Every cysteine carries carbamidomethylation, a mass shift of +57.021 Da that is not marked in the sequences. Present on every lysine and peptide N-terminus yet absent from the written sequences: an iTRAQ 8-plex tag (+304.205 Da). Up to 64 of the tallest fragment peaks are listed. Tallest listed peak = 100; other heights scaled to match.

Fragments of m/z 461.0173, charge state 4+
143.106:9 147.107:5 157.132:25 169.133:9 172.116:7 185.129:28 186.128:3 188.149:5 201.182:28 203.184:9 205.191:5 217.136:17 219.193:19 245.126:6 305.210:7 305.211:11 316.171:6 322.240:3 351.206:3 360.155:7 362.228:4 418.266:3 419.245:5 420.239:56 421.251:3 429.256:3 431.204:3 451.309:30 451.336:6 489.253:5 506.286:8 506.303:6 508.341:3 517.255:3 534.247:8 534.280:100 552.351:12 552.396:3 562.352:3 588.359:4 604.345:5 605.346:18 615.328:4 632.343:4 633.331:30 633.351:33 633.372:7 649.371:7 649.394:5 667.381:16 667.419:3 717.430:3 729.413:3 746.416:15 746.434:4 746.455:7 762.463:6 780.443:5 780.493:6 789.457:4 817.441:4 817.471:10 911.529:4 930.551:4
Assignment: DNVIAIMLDTK
Posterior probability: 0.99
Also possible: -
Molecular formula: C67[13C]14H141N19[15N]2O24S
Theoretical neutral mass: 1840.0589 Da
Error: -10.2 ppm
Matched intensity: 56%
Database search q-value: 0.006
Annotated peaks:
534.28 b2
420.24 b1
633.35 b3
451.31 y1
185.13 internal-IA
157.13 internal-IA-CO
605.35 a3
667.38 y3
305.21 whole tag
817.47 b5
506.29 a2
360.16 internal-MLD
649.37 y3-H2O
316.17 internal-AIM
762.46 y4-H2O
615.33 b3-H2O
930.55 b6
746.43 b4
911.53 y5
729.41 b4-NH3
429.26 internal-IAIM
517.26 b2-NH3

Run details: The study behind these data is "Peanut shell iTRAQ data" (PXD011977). The sample was taken from Arachis hypogaea. Recorded for this sample: run type: fraction series; material: shell; extract: high-pH reversed-phase peptide fraction; itraq channels: mixed treatment conditions. The digestion used trypsin. Data acquired on TripleTOF 5600.